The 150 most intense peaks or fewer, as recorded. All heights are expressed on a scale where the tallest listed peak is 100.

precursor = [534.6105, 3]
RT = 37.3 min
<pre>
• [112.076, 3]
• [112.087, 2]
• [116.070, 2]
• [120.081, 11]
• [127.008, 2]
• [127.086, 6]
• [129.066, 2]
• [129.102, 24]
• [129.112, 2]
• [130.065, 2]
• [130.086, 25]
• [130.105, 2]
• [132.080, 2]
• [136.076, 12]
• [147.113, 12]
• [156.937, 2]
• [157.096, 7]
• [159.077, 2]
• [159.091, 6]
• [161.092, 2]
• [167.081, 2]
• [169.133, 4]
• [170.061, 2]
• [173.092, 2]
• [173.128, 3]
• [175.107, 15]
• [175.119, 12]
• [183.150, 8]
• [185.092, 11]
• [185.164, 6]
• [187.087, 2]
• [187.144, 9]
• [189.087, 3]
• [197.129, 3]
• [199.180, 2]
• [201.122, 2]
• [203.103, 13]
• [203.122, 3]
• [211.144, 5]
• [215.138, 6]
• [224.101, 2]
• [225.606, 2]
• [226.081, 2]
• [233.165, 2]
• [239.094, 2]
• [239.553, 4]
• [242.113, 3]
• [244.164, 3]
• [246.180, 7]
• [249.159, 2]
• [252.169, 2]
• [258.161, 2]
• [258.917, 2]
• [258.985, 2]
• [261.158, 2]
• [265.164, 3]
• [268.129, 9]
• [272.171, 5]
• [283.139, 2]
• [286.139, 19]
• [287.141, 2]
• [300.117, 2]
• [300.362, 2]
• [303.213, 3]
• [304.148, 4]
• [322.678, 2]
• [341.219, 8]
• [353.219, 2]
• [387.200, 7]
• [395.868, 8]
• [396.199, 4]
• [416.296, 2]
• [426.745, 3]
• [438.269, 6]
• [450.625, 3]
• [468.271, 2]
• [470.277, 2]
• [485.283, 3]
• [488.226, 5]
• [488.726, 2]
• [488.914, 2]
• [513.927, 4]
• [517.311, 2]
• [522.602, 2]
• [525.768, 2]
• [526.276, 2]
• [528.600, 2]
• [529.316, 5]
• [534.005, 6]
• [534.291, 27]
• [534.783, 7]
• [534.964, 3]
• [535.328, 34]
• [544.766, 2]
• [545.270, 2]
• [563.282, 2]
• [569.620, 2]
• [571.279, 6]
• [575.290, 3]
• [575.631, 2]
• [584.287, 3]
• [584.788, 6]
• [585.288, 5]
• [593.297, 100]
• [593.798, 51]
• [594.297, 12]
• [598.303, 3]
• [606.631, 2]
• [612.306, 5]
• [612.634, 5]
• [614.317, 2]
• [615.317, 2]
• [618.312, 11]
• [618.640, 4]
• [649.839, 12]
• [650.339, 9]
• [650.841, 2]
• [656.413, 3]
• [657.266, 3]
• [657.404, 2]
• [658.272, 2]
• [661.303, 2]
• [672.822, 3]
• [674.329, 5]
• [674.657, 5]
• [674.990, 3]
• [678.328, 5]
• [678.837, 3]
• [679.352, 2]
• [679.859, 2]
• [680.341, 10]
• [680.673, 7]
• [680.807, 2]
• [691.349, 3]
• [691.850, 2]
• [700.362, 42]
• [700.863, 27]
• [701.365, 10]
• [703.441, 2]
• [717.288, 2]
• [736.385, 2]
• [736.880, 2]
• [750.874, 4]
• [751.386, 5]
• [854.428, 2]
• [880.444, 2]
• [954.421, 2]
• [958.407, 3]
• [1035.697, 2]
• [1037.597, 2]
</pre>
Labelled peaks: y10(2+) = 593.297; y10(2+) isotope = 593.798; y12(2+) = 700.362; y12(2+) isotope = 700.863; b3-H2O = 286.139; a2 = 175.107; b2 = 203.103; y11(2+) = 649.839; y1 = 175.119; y10(2+) 2nd isotope = 594.297; b2-H2O = 185.092; y12(2+) 2nd isotope = 701.365; int. TL-CO = 187.144; y11(2+) isotope = 650.339; int. LP-CO = 183.150; y6(2+) = 387.200; y10-NH3(2+) = 584.788; int. TL = 215.138; y8(2+) = 488.226; int. LP = 211.144; y10-NH3(2+) isotope = 585.288; y4 = 529.316; y2 = 272.171; y13(2+) = 750.874; b3 = 304.148; y10-H2O(2+) = 584.287; int. IS-CO = 173.128; int. TL-H2O = 197.129; y8-NH3 = 958.407; y4(2+) = 265.164; y12-H2O(2+) = 691.349; precursor-H2O(3+) = 528.600; immonium R = 129.112; y9(2+) isotope = 545.270; y12-H2O(2+) isotope = 691.850; int. IS = 201.122; immonium R-NH3 = 112.087; y5(2+) = 322.678; y8(2+) isotope = 488.726; b3-H2O isotope = 287.141; y9(2+) = 544.766; y11(2+) 2nd isotope = 650.841
Top hit: TTTLPISDEDRTPR
How sure: 0.99
Modified residues: none
Theoretical neutral mass: 1600.8057 Da
Explained intensity: 49%
Backbone bonds with an ion: 11 of 13
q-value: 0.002
From protein: GMP synthase [glutamine-hydrolyzing] (GMPS, P49915)
Position in protein: 307-320
Taxon: Homo sapiens
Measured neutral mass: 1600.810 Da
Order not fixed by the main ion series: S7-D8, R11-T12

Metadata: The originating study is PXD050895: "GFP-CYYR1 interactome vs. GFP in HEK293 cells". Sample species: Homo sapiens. Recorded for this sample: strain: HEK293; material: cell lysate; extract: GFP-Trap affinity pull-down. Proteins were subjected to digestion with trypsin. The instrument in this experiment was Q Exactive HF-X; ions were fragmented by HCD.